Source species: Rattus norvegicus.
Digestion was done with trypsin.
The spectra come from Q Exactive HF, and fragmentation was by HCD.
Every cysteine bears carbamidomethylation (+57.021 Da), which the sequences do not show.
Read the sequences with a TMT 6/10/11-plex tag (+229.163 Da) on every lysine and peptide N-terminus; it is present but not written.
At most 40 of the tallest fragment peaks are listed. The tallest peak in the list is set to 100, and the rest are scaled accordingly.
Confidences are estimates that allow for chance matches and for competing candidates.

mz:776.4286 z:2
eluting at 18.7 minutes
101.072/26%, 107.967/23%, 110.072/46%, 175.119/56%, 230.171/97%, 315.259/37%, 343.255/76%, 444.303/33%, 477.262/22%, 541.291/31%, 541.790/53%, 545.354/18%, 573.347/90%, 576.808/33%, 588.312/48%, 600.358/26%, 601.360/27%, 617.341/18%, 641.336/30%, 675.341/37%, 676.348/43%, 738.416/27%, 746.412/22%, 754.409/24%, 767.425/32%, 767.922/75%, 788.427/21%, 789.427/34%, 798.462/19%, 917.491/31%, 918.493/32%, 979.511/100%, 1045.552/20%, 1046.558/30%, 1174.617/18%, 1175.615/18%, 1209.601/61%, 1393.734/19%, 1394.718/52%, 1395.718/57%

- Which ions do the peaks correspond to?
  y9+ (979.51), cleaved tag (230.17), b3+ (573.35), b1+ (343.26), precursor-NH3++ (767.92), y11+ (1209.60), y1+ (175.12), H immonium (110.07), a1+ (315.26), b2+ (444.30), precursor-H2O++ (767.43), b6-NH3+ (918.49), Q immonium (101.07), y7+ (754.41), b5+ (798.46), y6+ (617.34), a3+ (545.35)

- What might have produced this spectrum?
  LTEPQHGLGSQR
Chance of being right: 0.99
Probably mixed in: LEQHSQQAQQQLSPATSGR (3+, m/z 775.07): y6+ (588.31), b3+ (600.36), y7+ (675.34), y8+ (788.43)